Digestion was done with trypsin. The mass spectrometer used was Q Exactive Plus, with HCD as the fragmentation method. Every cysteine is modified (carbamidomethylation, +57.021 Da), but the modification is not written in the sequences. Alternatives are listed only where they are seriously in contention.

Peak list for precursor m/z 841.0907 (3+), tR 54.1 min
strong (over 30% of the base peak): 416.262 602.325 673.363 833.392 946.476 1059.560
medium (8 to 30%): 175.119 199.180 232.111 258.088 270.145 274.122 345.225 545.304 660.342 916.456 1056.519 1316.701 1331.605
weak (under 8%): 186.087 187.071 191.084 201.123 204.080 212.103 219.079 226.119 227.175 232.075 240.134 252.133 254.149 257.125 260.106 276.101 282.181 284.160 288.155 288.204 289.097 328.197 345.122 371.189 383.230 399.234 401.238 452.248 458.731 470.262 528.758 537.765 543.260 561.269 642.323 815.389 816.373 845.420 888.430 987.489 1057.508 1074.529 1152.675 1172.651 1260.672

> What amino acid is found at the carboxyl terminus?
Arginine (R)

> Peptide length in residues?
25 residues.

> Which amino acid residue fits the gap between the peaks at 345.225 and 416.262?
The interval measures 71.037 and matches alanine (A), residue mass 71.037.

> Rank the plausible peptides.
{"VSTLCVGQAASMGSLLLCAGEAGLR": 0.99}

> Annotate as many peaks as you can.
* 175.119 = y(1)
* 288.204 = y(2)
* 345.225 = y(3)
* 416.262 = y(4)
* 545.304 = y(5)
* 602.325 = y(6)
* 673.363 = y(7)
* 833.392 = y(8)
* 946.476 = y(9)
* 1059.560 = y(10)
* 1172.651 = y(11)
* 1316.701 = y(13)
* 288.155 = b(3)
* 401.238 = b(4)
* 561.269 = b(5)
* 660.342 = b(6)
* 845.420 = b(8)
* 916.456 = b(9)
* 987.489 = b(10)
* 1074.529 = b(11)
* 328.197 = y(3)-NH3
* 399.234 = y(4)-NH3
* 815.389 = y(8)-H2O
* 816.373 = y(8)-NH3
* 270.145 = b(3)-H2O
* 383.230 = b(4)-H2O
* 543.260 = b(5)-H2O
* 642.323 = b(6)-H2O
* 1056.519 = b(11)-H2O
* 1331.605 = b(14)-H2O
* 186.087 = internal GQ
* 187.071 = internal GE
* 191.084 = internal SM-CO
* 199.180 = internal LL-CO
* 201.123 = internal SL
* 204.080 = internal CA-CO
* 219.079 = internal SM
* 227.175 = internal LL
* 232.075 = internal CA
* 232.111 = internal CV-CO
* 257.125 = internal GQA
* 260.106 = internal CV
* 274.122 = internal LC
* 276.101 = internal SMG
* 289.097 = internal CAG